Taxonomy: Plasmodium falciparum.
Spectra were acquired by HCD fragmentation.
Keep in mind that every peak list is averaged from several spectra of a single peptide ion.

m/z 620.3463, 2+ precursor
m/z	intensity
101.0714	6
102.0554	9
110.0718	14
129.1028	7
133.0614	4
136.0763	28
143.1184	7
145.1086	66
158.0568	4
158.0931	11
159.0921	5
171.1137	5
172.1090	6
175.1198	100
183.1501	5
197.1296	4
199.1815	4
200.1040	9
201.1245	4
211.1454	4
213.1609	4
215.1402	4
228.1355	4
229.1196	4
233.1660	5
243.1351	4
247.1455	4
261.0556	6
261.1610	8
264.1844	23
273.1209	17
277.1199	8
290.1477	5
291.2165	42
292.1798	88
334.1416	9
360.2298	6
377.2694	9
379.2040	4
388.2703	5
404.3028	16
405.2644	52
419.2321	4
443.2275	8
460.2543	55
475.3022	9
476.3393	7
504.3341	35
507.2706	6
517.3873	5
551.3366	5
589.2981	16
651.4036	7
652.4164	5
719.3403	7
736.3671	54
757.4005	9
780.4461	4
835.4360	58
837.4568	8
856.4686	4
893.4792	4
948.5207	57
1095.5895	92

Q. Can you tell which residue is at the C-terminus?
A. Arginine, written R.

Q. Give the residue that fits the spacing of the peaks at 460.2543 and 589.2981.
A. Peak-to-peak difference 129.0438; matches glutamate (E), residue mass 129.0426.

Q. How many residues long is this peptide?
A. A total of 9 residues.

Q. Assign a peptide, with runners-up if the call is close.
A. [iTRAQ4plex]-FIVFEGLDR - 99%

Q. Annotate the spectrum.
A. 102.0554 = immonium E; 143.1184 = int(GL-CO); 145.1086 = cleaved tag; 158.0931 = y_1-NH3; 171.1137 = int(GL); 175.1198 = y_1; 201.1245 = int(LD-CO); 213.1609 = int(IV); 229.1196 = int(LD); 247.1455 = int(VF); 264.1844 = a_1; 273.1209 = y_2-NH3; 277.1199 = int(FE); 290.1477 = y_2; 292.1798 = b_1; 334.1416 = int(FEG); 360.2298 = int(IVF); 377.2694 = a_2; 405.2644 = b_2; 443.2275 = y_4-NH3; 460.2543 = y_4; 476.3393 = a_3; 504.3341 = b_3; 589.2981 = y_5; 651.4036 = b_4; 652.4164 = b_4 isotope; 719.3403 = y_6-NH3; 736.3671 = y_6; 780.4461 = b_5; 835.4360 = y_7; 948.5207 = y_8